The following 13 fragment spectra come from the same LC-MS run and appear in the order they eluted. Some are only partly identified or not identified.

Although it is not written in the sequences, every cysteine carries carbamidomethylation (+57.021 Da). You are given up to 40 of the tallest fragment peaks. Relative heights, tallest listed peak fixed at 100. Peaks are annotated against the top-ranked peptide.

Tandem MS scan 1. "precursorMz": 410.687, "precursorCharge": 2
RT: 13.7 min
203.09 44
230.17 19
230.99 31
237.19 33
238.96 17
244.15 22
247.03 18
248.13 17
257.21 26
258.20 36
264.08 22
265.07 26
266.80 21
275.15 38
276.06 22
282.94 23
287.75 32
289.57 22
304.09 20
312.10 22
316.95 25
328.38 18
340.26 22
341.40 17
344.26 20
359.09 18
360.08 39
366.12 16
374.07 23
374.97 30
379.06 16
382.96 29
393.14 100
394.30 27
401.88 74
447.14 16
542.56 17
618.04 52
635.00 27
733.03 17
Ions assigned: b2 203.09 | y2 275.15 | y3 374.07 | p-18^2+ 401.88 | b4 447.14 | y5 618.04
Call: SDDEVQK
Match confidence: weak
Observed mass: 819.359 Da

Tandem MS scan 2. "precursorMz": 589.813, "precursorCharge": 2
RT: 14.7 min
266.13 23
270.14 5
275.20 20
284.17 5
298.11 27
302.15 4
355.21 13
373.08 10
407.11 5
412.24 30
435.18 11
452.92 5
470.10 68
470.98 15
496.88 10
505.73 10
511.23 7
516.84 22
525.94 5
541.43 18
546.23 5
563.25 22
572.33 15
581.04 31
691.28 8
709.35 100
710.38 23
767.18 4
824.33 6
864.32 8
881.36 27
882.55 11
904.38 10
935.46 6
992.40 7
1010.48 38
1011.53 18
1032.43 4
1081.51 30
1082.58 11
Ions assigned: no ion series assigned
Call: not identified
Observed mass: 1177.611 Da

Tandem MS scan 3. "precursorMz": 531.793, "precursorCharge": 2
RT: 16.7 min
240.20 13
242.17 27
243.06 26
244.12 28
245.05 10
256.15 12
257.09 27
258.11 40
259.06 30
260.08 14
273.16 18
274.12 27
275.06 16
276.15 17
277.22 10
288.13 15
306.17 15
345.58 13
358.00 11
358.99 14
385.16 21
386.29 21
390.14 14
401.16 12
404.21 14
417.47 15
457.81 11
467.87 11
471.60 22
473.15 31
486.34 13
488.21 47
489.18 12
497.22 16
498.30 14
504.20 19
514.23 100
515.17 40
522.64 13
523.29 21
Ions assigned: no ion series assigned
Call: no peptide assigned
Observed mass: 1061.571 Da

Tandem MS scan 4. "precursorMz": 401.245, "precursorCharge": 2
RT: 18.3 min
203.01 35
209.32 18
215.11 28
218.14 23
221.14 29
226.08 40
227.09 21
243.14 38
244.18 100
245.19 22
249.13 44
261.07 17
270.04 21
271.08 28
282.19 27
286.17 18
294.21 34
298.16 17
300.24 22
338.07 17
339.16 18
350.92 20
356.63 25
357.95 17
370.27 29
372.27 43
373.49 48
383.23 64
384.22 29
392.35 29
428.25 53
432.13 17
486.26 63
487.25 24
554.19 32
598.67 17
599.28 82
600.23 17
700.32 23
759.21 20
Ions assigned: no ion series assigned
Call: unidentified
Observed mass: 800.475 Da

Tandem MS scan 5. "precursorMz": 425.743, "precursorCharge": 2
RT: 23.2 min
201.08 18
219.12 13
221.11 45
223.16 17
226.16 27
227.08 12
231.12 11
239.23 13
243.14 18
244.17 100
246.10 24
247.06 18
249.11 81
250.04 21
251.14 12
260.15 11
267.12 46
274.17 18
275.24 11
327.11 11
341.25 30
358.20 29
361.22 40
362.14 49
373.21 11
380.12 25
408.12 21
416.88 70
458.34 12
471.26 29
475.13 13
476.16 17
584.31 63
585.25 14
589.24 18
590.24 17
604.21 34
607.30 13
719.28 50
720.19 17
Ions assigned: y2-18 226.16 | y2 244.17 | b2-18 249.11 | b2 267.12 | y3 358.20 | y6^2+ 361.22 | b3-18 362.14 | b3 380.12 | p-18^2+ 416.88 | y4 471.26 | y5 584.31 | y5 13C 585.25 | b5-18 589.24 | b5 607.30
Call: EHLLNPK
Match confidence: strong
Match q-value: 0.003
Observed mass: 849.471 Da
Order taken from the database: P6-K7

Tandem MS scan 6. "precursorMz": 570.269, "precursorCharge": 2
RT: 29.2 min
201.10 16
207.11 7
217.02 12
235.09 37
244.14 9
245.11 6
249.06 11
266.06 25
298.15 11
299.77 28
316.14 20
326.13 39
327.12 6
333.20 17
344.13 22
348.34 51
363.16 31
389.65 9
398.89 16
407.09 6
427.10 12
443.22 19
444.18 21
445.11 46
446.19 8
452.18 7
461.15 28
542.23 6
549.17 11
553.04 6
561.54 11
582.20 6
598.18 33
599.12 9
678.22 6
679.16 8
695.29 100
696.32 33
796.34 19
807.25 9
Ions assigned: no ion series assigned
Call: not identified
Observed mass: 1138.523 Da

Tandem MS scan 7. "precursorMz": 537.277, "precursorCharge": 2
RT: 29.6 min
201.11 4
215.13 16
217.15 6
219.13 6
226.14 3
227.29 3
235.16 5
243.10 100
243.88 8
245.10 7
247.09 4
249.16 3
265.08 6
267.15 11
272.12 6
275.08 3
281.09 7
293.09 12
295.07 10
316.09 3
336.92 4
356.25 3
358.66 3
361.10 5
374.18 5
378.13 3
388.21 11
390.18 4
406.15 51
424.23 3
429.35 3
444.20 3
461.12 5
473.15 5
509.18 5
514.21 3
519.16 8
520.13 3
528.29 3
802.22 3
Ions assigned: no ion series assigned
Call: none found
Observed mass: 1072.539 Da

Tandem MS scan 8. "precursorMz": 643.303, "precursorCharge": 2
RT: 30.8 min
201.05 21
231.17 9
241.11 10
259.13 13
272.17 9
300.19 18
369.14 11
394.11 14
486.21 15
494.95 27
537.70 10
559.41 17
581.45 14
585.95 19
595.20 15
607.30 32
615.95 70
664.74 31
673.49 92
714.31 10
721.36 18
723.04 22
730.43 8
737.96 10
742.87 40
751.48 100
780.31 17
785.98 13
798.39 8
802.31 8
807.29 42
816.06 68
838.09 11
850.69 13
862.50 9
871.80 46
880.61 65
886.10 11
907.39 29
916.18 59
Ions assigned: no ion series assigned
Call: no peptide assigned
Observed mass: 1284.591 Da

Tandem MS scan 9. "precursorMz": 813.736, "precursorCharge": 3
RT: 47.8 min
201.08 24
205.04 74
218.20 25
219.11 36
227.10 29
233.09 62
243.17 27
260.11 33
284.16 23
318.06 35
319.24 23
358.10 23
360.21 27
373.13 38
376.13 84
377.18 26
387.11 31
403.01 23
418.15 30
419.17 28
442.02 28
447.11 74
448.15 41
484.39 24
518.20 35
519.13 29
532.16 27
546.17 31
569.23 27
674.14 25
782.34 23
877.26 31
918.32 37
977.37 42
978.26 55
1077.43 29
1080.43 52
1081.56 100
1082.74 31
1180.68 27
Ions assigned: no ion series assigned
Call: no peptide assigned
Observed mass: 2438.186 Da

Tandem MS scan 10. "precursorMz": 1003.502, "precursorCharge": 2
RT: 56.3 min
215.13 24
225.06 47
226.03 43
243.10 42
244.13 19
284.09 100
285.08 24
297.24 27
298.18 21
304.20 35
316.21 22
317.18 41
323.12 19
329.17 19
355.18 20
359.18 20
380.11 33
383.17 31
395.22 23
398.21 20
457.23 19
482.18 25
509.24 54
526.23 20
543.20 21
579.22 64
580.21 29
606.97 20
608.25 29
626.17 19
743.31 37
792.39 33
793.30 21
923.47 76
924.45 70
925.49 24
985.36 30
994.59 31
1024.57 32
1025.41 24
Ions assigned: no ion series assigned
Call: not identified
Observed mass: 2004.989 Da

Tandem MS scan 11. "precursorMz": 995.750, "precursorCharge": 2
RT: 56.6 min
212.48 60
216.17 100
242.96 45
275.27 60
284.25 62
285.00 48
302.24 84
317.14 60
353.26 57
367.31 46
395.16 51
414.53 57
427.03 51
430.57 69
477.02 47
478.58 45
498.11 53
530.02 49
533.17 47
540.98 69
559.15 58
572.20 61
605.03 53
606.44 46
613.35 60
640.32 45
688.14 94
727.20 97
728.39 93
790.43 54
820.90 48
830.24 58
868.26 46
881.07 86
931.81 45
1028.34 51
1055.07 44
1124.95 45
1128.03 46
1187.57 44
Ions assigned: no ion series assigned
Call: unassigned
Observed mass: 1989.485 Da

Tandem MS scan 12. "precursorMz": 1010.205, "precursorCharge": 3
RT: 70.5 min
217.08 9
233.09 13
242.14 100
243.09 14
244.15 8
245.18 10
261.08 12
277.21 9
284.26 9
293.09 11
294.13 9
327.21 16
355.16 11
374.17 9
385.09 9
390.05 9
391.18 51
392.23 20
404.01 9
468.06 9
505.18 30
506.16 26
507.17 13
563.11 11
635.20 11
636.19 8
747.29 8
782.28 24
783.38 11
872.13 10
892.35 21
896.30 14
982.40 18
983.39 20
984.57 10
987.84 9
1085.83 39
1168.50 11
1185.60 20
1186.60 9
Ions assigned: b3 242.14 | a4 327.21 | b4 355.16 | y7^2+ 374.17 | y5 563.11 | y7 747.29 | y25^3+ 892.35 | y19^2+ 987.84 | y21^2+ 1085.83 | y11 1185.60 | y11 13C 1186.60
Call: AVALPYEDPVTFGVNAAKPIIDALSEAEK
Match confidence: strong
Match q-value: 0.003
Observed mass: 3027.593 Da
Order taken from the database: A1-A3, P5-D8, P9-V10, T11-K18, P19-D22, A23-L24, S25-K29

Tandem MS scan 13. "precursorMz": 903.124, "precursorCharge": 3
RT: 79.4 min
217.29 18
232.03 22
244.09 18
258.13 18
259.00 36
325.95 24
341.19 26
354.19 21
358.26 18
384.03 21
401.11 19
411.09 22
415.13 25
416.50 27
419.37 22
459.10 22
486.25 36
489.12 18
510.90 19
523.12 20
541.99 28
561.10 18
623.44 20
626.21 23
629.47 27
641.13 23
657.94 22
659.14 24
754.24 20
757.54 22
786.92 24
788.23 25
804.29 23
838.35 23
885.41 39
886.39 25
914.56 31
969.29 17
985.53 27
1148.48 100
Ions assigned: no ion series assigned
Call: no confident match
Observed mass: 2706.350 Da

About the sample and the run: In terms of species, the sample is from Bacillus subtilis subsp. subtilis NCIB 3610 = ATCC 6051 = DSM 10. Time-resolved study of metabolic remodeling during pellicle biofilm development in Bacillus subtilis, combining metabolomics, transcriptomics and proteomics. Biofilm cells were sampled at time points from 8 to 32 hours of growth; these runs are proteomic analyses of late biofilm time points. Sample details: strain: NCIB 3610; material: pellicle biofilm cells; time: 32 h. The enzyme used for digestion was trypsin. Precursors were fragmented using HCD. Expect fragment mass errors of up to 0.5 m/z.